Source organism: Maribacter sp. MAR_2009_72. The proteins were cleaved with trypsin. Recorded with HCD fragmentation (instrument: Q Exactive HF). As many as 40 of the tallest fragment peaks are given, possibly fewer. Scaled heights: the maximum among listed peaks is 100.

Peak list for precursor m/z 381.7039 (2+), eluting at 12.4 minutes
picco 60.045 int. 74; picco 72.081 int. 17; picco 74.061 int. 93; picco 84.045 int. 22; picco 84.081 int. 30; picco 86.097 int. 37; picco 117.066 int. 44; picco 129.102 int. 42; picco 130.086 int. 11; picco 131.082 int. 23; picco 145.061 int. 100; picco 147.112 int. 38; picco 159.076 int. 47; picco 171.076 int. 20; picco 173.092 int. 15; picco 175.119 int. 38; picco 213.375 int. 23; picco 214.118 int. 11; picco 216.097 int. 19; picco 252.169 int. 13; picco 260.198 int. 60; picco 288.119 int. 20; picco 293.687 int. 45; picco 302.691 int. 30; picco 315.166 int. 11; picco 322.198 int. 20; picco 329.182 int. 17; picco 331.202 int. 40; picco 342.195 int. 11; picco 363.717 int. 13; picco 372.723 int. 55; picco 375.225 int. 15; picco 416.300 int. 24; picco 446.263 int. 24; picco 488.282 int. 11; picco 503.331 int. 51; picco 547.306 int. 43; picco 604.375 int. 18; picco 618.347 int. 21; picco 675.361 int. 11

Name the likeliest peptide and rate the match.
SGATADLK, 99%

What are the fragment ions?
60.045 a1, 74.061 imm. T, 84.081 imm. K-NH3, 86.097 imm. L/I, 117.066 a2, 129.102 y1-H2O, 130.086 y1-NH3, 145.061 b2, 147.112 y1, 173.092 int AT, 216.097 b3, 260.198 y2, 288.119 int TAD, 329.182 y7-H2O^2, 375.225 y3, 446.263 y4, 547.306 y5, 618.347 y6, 675.361 y7

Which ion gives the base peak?
The ion observed at m/z 145.061 is b2. It represents the first 2 residues (SG), charge 1+.

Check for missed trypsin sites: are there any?
Missed cleavages: none.

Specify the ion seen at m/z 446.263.
The peak at m/z 446.263 is y4: the last 4 residues (ADLK), charge 1+.

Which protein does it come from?
Aconitate hydratase A (SAMN05192540_2338, A0A1H4PQ24, Maribacter dokdonensis), residues 102 to 109 (not unique: other genes encoding it, 1).